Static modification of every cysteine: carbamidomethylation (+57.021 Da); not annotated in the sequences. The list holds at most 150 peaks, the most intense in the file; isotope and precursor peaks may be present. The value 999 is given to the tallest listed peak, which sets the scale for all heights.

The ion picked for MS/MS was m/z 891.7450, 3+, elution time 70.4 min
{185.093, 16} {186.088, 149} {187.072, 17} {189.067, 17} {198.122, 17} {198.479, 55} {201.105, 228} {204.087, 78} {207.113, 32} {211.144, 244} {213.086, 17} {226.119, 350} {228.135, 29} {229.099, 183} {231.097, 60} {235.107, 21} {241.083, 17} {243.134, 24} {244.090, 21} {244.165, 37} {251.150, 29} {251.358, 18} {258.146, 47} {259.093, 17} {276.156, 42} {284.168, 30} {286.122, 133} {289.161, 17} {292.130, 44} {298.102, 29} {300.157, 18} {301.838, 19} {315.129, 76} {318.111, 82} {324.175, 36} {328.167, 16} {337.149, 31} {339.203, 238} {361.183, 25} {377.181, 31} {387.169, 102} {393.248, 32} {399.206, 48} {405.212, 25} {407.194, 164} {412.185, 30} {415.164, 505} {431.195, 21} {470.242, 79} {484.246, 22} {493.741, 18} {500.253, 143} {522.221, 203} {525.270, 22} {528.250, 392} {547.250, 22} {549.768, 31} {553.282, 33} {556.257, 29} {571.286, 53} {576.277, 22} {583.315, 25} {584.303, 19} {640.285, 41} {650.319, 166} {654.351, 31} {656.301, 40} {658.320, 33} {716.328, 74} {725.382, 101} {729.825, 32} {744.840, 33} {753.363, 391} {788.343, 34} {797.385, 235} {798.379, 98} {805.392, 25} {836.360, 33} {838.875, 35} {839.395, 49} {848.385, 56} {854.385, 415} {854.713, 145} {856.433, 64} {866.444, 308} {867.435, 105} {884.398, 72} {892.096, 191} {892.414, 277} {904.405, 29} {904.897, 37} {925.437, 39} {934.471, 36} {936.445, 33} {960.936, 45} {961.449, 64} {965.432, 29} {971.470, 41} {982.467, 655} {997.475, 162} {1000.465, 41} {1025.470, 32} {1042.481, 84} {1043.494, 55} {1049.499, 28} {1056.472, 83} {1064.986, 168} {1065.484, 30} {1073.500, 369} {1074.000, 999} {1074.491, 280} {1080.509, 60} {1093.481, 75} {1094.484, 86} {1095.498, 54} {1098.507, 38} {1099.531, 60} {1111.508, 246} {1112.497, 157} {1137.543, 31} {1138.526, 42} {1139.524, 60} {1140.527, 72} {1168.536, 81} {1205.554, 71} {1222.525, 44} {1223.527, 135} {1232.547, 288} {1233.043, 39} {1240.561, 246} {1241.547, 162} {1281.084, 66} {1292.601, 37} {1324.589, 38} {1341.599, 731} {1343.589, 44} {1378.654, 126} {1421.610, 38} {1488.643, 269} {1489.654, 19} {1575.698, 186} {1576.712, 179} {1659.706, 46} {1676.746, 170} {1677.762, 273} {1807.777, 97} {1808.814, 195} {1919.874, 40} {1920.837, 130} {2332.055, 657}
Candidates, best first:
  LPMGEPQLMTSFTEEGQFKDMEK	0.99
PTMs: none | Molecular formula: C116H181N27O39S3 | Theoretical neutral mass: 2672.2172 Da | Backbone bonds with an ion: 19 of 22 | Protein match: DUF1264-domain-containing protein (SMACR_07746, A0A8S8ZQW5) | Location: 192-214 | Protein's organism: Sordaria macrospora | Neutral mass: 2672.213 Da | Stretches of unproven order: L1-P2, P6-Q7, E22-K23
Labelled peaks: int GQ = 186.09 | int GE = 187.07 | int MG = 189.07 | int PQ-CO = 198.12 | int PM-CO = 201.11 | int SF-CO = 207.11 | b2 = 211.14 | int TE-H2O = 213.09 | int PQ = 226.12 | int PM = 229.10 | int TE = 231.10 | int SF = 235.11 | int EE-H2O = 241.08 | y2-H2O = 258.15 | int EE = 259.09 | y2 = 276.16 | int PMG = 286.12 | int EGQ = 315.13 | int MGE = 318.11 | b3-H2O = 324.18 | int PQL = 339.20 | b4 = 399.21 | y3 = 407.19 | int GEPQ = 412.19 | int PMGE = 415.16 | int PQLM = 470.24 | a5 = 500.25 | y4 = 522.22 | b5 = 528.25 | y9-H2O²⁺ = 547.25 | y9²⁺ = 556.26 | int PQLMT = 571.29 | y5 = 650.32 | int PQLMTS = 658.32 | y12²⁺ = 744.84 | b7 = 753.36 | y13²⁺ = 788.34 | y6 = 797.39 | y14²⁺ = 838.88 | b8 = 866.44 | y15²⁺ = 904.41 | y7 = 925.44 | y16²⁺ = 960.94 | y8-NH3 = 965.43 | y8 = 982.47 | b9 = 997.48 | y18-NH3²⁺ = 1064.99 | y18-NH3²⁺ 13C = 1065.48 | y18²⁺ = 1073.50 | b10-H2O = 1080.51 | y9-H2O = 1093.48 | y9-NH3 = 1094.48 | y9 = 1111.51 | b11-NH3 = 1168.54 | y10-H2O = 1222.53 | y10-NH3 = 1223.53 | y10 = 1240.56 | y11-NH3 = 1324.59 | y11 = 1341.60 | y12 = 1488.64 | y12 13C = 1489.65 | y13 = 1575.70 | y13 13C = 1576.71 | y14-NH3 = 1659.71 | y14 = 1676.75 | y14 13C = 1677.76 | y15 = 1807.78 | y16 = 1920.84 | y20 = 2332.06

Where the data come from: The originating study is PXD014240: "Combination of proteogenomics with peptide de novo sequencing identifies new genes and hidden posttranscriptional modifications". Biological source: Sordaria macrospora. Peptides were generated by digestion with trypsin.